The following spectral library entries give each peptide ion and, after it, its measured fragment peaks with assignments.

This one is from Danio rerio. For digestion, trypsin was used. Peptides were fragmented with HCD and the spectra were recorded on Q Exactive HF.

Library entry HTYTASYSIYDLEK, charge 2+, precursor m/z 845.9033
110.0719	100	imm. H
129.1029	20	y1-H2O
130.0868	9	y1-NH3
136.0760	22	imm. Y
147.1134	24	y1
166.0976	9	?
185.1652	7	?
194.0933	5	?
195.0885	15	?
201.1248	5	internal-SI
211.1195	15	a2
213.1601	13	?
213.9476	8	?
213.9668	9	?
221.1031	6	b2-H2O
237.1240	6	?
239.1144	87	b2
239.1402	6	?
258.1458	14	y2-H2O
268.1672	5	?
276.1564	17	y2
301.4356	7	?
312.2298	7	?
340.1418	13	?
358.1533	10	?
366.1595	5	?
389.2382	18	y3
392.1807	8	internal-IYD
402.1786	6	b3
447.1953	7	b8-H2O^2+
485.2148	8	b4-H2O
491.2866	5	?
503.7387	7	b9-H2O^2+
504.2663	16	y4
556.2532	6	b5-H2O
574.2586	5	b5
661.2999	7	b6
667.3297	27	y5
780.4118	8	y6
806.3505	10	b7-H2O
814.8820	7	?
815.3862	9	?
827.8869	9	?
836.8970	79	parent-H2O^2+
864.3988	5	?
867.4468	14	y7
868.4209	7	?
893.3761	12	b8-H2O
911.3963	6	b8
1006.4650	13	b9-H2O
1024.4713	6	b9
1030.4999	11	y8
1117.5450	18	y9
1188.5673	17	y10
1266.5149	9	?
1284.5520	7	b11-H2O
1289.6321	29	y11
1290.6198	11	?
1302.5548	13	b11
1416.6819	6	?
1452.6931	50	y12
1478.6702	5	?
1553.7363	22	y13
1563.7283	9	?
Confidence: 99%

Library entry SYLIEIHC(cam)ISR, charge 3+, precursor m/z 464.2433
110.0719	13	imm. H
120.0814	10	?
129.1028	7	?
130.0867	2	?
136.0760	24	imm. Y
146.0617	2	?
147.1134	5	?
157.1335	2	?
158.0929	2	y1-NH3
160.0755	3	?
173.1282	4	internal-IS-CO
175.1189	8	y1
178.0869	8	?
183.1152	2	internal-IS-H2O
185.1656	13	?
187.1443	2	?
199.1810	26	internal-LI-CO
201.1247	2	internal-IS
212.7499	15	?
213.1601	3	?
214.1553	2	?
215.1396	8	internal-IE-CO
223.1084	100	a2
227.1764	13	internal-LI
242.1504	2	?
243.1334	9	internal-IE
249.1609	6	?
251.1032	17	b2
251.1513	4	internal-IH
261.1244	4	?
262.1511	6	y2
263.6113	2	?
297.0889	2	?
301.4439	3	?
310.1778	3	?
336.6665	17	y5^2+
356.2200	8	internal-LIE
359.1846	4	?
364.1838	3	b3
375.2371	5	y3
380.1938	2	internal-EIH
393.2083	9	y6^2+
408.1928	3	?
411.1808	2	internal-IHC(cam)
448.7250	15	y7-H2O^2+
454.2246	2	?
457.2477	3	?
457.7321	9	y7^2+
493.2789	2	internal-IEIH
514.2727	18	y8^2+
535.2673	19	y4
545.2786	2	?
562.2837	2	?
570.8138	10	y9^2+
620.3170	2	?
672.3279	28	y5
674.3246	4	?
686.4239	4	?
717.3608	14	?
785.4097	12	y6
836.4056	2	?
896.4438	2	y7-H2O
914.4537	25	y7
1027.5321	3	y8
Confidence: 99%